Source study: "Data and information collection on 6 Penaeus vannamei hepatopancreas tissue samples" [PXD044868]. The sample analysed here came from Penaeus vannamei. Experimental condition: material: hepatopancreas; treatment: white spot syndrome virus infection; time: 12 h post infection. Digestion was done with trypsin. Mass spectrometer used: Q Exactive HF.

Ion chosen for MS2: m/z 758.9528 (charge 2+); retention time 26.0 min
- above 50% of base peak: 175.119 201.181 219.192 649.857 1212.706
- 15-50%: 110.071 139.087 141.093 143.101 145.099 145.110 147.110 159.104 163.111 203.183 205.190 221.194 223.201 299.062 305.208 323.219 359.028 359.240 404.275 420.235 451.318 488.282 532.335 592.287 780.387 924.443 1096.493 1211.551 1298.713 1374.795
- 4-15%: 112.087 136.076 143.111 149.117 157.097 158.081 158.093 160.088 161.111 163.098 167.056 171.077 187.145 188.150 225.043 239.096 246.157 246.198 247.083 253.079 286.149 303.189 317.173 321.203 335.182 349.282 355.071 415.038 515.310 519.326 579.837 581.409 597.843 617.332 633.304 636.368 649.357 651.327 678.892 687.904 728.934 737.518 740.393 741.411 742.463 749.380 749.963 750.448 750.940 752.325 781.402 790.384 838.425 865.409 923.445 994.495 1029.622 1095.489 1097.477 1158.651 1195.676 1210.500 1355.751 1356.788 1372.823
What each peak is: {"Imm-R-NH3": 112.09, "Imm-Y": 136.08, "y1-NH3": 158.09, "y1": 175.12, "y2": 246.16, "y5-H2O 2+": 317.17, "y3": 359.24, "y4": 488.28, "b4 2+": 579.84, "b5 2+": 636.37, "b1": 737.52, "precursor-NH3 2+": 750.45, "y6": 780.39, "b3": 1029.62, "b4": 1158.65}
Best hit: (itraq8)-K(itraq8)EYELAR
Confidence in the match: about even, 60%